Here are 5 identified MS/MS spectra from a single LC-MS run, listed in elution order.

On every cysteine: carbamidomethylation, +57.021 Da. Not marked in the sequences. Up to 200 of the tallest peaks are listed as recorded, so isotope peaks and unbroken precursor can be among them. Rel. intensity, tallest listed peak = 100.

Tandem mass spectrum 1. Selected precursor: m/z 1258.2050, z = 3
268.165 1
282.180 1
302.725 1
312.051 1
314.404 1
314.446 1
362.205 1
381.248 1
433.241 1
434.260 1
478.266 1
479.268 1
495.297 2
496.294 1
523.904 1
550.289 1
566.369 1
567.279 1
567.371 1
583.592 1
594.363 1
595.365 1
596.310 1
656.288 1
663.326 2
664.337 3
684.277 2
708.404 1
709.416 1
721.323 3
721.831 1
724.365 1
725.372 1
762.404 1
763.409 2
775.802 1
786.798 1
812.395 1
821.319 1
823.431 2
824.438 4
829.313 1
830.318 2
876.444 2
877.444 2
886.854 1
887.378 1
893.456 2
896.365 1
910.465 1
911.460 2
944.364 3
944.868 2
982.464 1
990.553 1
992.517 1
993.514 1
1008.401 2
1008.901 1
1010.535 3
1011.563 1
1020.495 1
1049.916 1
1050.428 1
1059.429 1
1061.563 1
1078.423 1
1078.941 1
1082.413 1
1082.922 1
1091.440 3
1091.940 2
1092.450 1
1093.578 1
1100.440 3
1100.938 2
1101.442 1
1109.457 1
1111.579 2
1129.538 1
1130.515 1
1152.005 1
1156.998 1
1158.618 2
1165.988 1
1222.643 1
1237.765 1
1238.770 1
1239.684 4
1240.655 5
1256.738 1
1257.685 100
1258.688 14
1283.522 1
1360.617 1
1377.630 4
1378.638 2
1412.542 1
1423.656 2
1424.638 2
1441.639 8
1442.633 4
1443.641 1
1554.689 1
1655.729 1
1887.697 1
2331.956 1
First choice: MVDSNHPDYSHECSIDQTTIPSQM[Oxidation]GSNQYASQK isolated at M+1 [95%]; or MVDSNHPDYSHECSIDQTTIP[Oxidation]SQMGSNQYASQK isolated at M+1 [5%]
Monoisotopic mass: 3770.5883 Da
Share of listed intensity explained: 21%
Order taken from the database: M1-H6, P7-D8, S10-H11, P21-M24, G25-N27, S31-K33
Matched peaks for the leading candidate: 362.205 -> y3, 433.241 -> y4, 596.310 -> y5, 656.288 -> a6, 684.277 -> b6, 721.323 -> y13^2+, 721.831 -> y13^2+ 13C, 724.365 -> y6, 725.372 -> y6 13C, 786.798 -> b13^2+, 821.319 -> b14-18^2+, 830.318 -> b14^2+, 886.854 -> b15^2+, 896.365 -> b8, 944.364 -> b16^2+, 944.868 -> b16^2+ 13C, 982.464 -> y9, 1008.401 -> b17^2+, 1008.901 -> b17^2+ 13C, 1049.916 -> b18-18^2+, 1059.429 -> b9, 1100.440 -> b19-18^2+, 1100.938 -> b19-18^2+ 13C, 1101.442 -> b19-18^2+ 13C2, 1109.457 -> b19^2+, 1156.998 -> b20-18^2+, 1165.988 -> b20^2+, 1283.522 -> b11, 1412.542 -> b12, 1423.656 -> y13-18, 1424.638 -> y13-17, 1441.639 -> y13, 1442.633 -> y13 13C, 1443.641 -> y13 13C2

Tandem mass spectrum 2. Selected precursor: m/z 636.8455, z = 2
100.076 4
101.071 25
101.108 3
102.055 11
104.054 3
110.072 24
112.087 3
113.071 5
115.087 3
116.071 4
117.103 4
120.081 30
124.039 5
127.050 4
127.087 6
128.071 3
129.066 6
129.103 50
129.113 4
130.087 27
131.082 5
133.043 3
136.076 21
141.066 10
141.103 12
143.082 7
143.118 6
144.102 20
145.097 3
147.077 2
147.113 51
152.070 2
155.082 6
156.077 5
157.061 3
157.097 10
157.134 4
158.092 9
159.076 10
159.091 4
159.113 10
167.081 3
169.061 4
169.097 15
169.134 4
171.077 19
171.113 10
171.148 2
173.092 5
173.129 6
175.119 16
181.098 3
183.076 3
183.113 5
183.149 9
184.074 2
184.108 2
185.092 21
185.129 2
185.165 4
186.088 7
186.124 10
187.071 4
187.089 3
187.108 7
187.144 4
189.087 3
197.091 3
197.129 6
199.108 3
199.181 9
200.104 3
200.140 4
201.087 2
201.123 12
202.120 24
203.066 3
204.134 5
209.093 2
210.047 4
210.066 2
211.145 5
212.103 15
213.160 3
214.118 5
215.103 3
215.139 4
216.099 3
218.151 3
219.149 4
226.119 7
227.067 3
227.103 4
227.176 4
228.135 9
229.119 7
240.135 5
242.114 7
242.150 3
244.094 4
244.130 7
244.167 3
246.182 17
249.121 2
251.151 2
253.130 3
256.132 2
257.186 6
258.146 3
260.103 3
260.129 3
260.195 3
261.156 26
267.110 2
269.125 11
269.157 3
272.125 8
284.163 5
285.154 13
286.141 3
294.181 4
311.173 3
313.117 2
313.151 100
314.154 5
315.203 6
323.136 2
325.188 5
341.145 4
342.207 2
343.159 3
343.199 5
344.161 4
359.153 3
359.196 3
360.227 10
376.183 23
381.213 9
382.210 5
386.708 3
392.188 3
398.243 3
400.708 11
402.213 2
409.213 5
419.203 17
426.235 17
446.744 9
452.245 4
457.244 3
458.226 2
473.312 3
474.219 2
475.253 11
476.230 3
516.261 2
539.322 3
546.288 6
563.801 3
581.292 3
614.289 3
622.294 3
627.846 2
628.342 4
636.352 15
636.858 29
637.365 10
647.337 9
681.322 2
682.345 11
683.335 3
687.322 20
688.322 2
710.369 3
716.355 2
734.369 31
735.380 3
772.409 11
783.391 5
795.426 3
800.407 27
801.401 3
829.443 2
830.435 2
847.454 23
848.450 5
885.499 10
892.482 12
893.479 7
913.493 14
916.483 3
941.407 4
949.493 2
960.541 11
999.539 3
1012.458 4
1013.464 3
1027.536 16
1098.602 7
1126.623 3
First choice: [Delta:H(2)C(2)]-TGQLLSTAVDNK [85%]
Monoisotopic mass: 1271.6721 Da
Error: +3.4 ppm
Share of listed intensity explained: 33%
Order taken from the database: none
Matched peaks: 100.076 -> a1, 101.071 -> immonium Q, 101.108 -> immonium K, 128.071 -> b1, 129.103 -> y1-18, 130.087 -> y1-17, 147.113 -> y1, 157.097 -> a2, 167.081 -> b2-18, 185.092 -> b2, 244.130 -> y2-17, 261.156 -> y2, 285.154 -> a3, 286.141 -> int. AVD, 313.151 -> b3, 314.154 -> b3 13C, 359.153 -> y3-17, 376.183 -> y3, 398.243 -> a4, 409.213 -> b4-17, 426.235 -> b4, 457.244 -> y4-18, 458.226 -> y4-17, 475.253 -> y4, 539.322 -> b5, 546.288 -> y5, 647.337 -> y6, 710.369 -> b7-17, 716.355 -> y7-18, 734.369 -> y7, 829.443 -> y8-18, 847.454 -> y8, 848.450 -> y8 13C, 960.541 -> y9

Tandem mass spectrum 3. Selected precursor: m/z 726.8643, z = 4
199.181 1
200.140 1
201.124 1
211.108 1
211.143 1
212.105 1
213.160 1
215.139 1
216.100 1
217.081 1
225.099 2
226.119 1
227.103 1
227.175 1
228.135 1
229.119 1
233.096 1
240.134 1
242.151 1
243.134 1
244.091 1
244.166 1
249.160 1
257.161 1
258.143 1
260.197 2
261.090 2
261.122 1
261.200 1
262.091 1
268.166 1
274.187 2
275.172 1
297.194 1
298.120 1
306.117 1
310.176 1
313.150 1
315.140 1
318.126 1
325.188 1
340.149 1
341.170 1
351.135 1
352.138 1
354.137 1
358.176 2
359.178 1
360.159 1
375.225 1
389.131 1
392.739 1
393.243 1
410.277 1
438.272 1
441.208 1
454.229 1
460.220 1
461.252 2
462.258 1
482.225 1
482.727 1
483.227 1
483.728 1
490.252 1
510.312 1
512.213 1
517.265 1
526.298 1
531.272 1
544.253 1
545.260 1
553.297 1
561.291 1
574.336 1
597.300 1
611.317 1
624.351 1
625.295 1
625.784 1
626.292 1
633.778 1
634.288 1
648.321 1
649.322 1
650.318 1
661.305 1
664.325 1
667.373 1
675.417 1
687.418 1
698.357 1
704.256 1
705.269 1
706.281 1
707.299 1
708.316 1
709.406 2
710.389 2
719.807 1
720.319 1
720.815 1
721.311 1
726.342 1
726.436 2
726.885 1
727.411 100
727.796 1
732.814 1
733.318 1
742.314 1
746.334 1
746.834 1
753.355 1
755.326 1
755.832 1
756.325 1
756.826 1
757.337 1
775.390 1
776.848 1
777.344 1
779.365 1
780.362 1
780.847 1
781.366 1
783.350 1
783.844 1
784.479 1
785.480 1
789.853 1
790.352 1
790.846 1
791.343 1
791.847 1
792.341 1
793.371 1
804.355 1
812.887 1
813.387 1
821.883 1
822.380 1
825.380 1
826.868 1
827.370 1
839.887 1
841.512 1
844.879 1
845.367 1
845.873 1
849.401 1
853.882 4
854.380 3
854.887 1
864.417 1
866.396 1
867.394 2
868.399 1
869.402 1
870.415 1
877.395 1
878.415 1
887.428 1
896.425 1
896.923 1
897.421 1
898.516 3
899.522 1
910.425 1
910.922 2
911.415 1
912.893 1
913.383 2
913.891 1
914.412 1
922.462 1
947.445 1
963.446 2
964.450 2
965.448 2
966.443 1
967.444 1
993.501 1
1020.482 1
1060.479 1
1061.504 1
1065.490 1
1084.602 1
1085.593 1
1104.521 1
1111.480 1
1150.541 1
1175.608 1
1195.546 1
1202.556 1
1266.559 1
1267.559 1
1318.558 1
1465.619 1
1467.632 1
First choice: HSETGLQGM[Oxidation]TAHPQSAGIWGGPLLWQK isolated at M+1 [98%]
Monoisotopic mass: 2902.4184 Da
Share of listed intensity explained: 18%
Order taken from the database: H1-S2, T4-G5, G8-H12, P13-Q14, Q26-K27
Matched peaks: 212.105 -> int. GGP, 216.100 -> int. SAG, 225.099 -> b2, 242.151 -> int. AGI, 257.161 -> y2-18, 258.143 -> y2-17, 268.166 -> int. GPL, 275.172 -> y2, 313.150 -> b6^2+, 325.188 -> int. GGPL, 354.137 -> b3, 392.739 -> y6^2+, 393.243 -> y6^2+ 13C, 441.208 -> int. PQSAG, 461.252 -> y3, 462.258 -> y3 13C, 512.213 -> b5, 574.336 -> y4, 597.300 -> a6, 625.295 -> b6, 633.778 -> b12^2+, 687.418 -> y5, 746.334 -> b14^2+, 746.834 -> b14^2+ 13C, 753.355 -> b7, 780.847 -> b15-18^2+, 784.479 -> y6, 785.480 -> y6 13C, 789.853 -> b15^2+, 790.352 -> b15^2+ 13C, 825.380 -> b16^2+, 844.879 -> b17-18^2+, 845.367 -> b17-17^2+, 845.873 -> b17-17^2+ 13C, 853.882 -> b17^2+, 854.380 -> b17^2+ 13C, 854.887 -> b17^2+ 13C2, 898.516 -> y8, 899.522 -> y8 13C, 910.425 -> b18^2+, 910.922 -> b18^2+ 13C, 1060.479 -> b21^2+, 1084.602 -> y9, 1111.480 -> b11-18, 1202.556 -> b12-64, 1266.559 -> b12, 1267.559 -> b12 13C

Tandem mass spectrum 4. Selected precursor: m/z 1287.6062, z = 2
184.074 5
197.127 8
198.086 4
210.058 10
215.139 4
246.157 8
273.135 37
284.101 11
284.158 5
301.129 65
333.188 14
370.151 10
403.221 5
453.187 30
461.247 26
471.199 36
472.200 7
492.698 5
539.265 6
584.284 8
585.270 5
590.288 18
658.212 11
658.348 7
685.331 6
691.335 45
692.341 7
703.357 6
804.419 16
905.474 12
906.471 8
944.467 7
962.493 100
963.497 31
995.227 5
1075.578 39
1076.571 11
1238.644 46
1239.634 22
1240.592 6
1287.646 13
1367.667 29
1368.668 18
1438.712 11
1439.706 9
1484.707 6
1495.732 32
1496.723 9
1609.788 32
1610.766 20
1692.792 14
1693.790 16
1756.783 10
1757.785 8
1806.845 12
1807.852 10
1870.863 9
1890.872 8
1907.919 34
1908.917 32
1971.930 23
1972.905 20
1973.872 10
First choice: NWSTITNM[Oxidation]NGAEYIGTITEQSAR isolated at M+1 [98%]
Monoisotopic mass: 2572.1864 Da
Share of listed intensity explained: 76%
Order taken from the database: N1-W2, S3-I5, A22-R23
Matched peaks: 197.127 -> int. TI-18, 215.139 -> int. TI, 246.157 -> y2, 273.135 -> a2, 284.101 -> b2-17, 301.129 -> b2, 333.188 -> y3, 370.151 -> b3-18, 403.221 -> int. STIT, 461.247 -> y4, 471.199 -> b4-18, 472.200 -> b4-18 13C, 584.284 -> b5-18, 585.270 -> b5-17, 590.288 -> y5, 685.331 -> b6-18, 691.335 -> y6, 692.341 -> y6 13C, 804.419 -> y7, 905.474 -> y8, 906.471 -> y8 13C, 944.467 -> y9-18, 962.493 -> y9, 963.497 -> y9 13C, 1075.578 -> y10, 1238.644 -> y11, 1367.667 -> y12, 1368.668 -> y12 13C, 1438.712 -> y13, 1439.706 -> y13 13C, 1495.732 -> y14, 1496.723 -> y14 13C, 1609.788 -> y15, 1756.783 -> y16, 1757.785 -> y16 13C, 1870.863 -> y17, 1907.919 -> y18-64, 1908.917 -> y18-64 13C, 1971.930 -> y18

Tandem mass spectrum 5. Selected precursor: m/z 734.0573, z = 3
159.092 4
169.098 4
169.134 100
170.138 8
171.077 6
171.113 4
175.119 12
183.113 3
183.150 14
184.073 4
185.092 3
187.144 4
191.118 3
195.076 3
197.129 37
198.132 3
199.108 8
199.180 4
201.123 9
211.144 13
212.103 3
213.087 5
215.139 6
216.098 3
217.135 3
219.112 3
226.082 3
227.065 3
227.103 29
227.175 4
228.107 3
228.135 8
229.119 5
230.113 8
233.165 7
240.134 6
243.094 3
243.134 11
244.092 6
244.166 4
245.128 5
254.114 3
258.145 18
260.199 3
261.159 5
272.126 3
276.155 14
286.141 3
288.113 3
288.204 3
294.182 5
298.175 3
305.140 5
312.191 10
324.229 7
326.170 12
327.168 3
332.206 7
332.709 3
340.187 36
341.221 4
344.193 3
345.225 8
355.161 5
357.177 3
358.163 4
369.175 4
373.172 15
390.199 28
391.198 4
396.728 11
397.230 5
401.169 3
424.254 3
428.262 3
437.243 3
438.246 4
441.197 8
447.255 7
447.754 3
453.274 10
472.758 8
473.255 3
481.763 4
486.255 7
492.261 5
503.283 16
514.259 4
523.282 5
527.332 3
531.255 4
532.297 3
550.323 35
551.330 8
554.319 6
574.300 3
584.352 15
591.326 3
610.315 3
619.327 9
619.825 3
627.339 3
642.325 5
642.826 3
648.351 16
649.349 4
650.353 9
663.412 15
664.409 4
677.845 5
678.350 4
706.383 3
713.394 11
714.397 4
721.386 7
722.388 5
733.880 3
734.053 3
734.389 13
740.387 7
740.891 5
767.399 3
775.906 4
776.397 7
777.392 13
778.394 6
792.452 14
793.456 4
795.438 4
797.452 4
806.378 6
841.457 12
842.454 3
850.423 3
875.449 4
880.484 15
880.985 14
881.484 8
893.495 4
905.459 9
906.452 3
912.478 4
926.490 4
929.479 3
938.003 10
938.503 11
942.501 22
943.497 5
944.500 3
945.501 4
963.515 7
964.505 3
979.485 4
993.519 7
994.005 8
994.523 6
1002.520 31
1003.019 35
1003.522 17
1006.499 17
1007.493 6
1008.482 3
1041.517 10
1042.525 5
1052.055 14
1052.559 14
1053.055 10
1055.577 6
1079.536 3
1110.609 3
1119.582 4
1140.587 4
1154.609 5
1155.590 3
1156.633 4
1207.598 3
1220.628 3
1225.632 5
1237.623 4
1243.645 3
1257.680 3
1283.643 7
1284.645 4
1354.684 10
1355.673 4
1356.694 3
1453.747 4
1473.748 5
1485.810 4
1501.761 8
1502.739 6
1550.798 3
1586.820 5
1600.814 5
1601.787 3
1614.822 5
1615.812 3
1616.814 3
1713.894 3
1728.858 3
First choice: PVEDGILRIEDLEAFLNEK [99%]
Monoisotopic mass: 2199.1423 Da
Error: +3.5 ppm
Share of listed intensity explained: 38%
Order taken from the database: G5-I6, L7-R8, E10-D11, E18-K19
Matched peaks: 169.134 -> a2, 170.138 -> a2 13C, 197.129 -> b2, 198.132 -> b2 13C, 258.145 -> y2-18, 276.155 -> y2, 286.141 -> int. DGI, 298.175 -> a3, 326.170 -> b3, 357.177 -> int. LNE, 358.163 -> int. IED, 373.172 -> y3-17, 390.199 -> y3, 391.198 -> y3 13C, 401.169 -> int. VEDG, 441.197 -> b4, 486.255 -> y4-17, 503.283 -> y4, 514.259 -> int. RIED, 531.255 -> y9-17^2+, 610.315 -> b11-18^2+, 619.327 -> b11^2+, 619.825 -> b11^2+ 13C, 650.353 -> y5, 706.383 -> b7-18, 721.386 -> y6, 722.388 -> y6 13C, 734.053 -> precursor^3+, 740.387 -> b13^2+, 740.891 -> b13^2+ 13C, 767.399 -> b14-17^2+, 775.906 -> b14^2+, 795.438 -> y13^2+, 850.423 -> y7, 880.484 -> b8, 881.484 -> b8 13C, 929.479 -> y16-17^2+, 938.003 -> y16^2+, 938.503 -> y16^2+ 13C, 945.501 -> y8-18, 963.515 -> y8, 993.519 -> y17-18^2+, 994.005 -> y17-17^2+, 1002.520 -> y17^2+, 1003.019 -> y17^2+ 13C, 1003.522 -> y17^2+ 13C2, 1052.055 -> y18^2+, 1052.559 -> y18^2+ 13C, 1053.055 -> y18^2+ 13C2, 1207.598 -> y10, 1220.628 -> b11-17, 1550.798 -> b14

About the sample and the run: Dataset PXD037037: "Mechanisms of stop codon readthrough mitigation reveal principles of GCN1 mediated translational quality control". Species in the dataset: Caenorhabditis elegans and Homo sapiens. enzyme=trypsin. Run on Q Exactive HF, fragmented with HCD.